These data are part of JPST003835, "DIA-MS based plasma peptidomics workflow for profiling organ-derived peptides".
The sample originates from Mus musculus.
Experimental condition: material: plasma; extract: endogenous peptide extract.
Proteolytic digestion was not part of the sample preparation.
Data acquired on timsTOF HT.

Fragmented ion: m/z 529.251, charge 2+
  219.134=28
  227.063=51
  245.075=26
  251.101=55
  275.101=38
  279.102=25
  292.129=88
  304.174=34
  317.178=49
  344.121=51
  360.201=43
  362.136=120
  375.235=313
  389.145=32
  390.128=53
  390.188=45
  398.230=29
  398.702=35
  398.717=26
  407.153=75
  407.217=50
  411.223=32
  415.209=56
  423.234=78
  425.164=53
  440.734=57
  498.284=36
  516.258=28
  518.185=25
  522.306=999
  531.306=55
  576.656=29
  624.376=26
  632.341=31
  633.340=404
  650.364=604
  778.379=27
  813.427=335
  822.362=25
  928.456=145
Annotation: 219.13 y2 | 375.24 y3 | 522.31 y4 | 650.36 y5 | 813.43 y6 | 407.22 y6++ | 928.46 y7 | 245.08 b2 | 633.34 y5-NH3 | 398.70 y6-NH3++ | 390.13 b3-H2O | 518.19 b4-H2O | 292.13 internal-YQ
Sequences that fit:
- EDYQFRTV, very strong, 99%
Modifications: none | Theoretical neutral mass: 1056.4876 Da | Intensity explained: 72%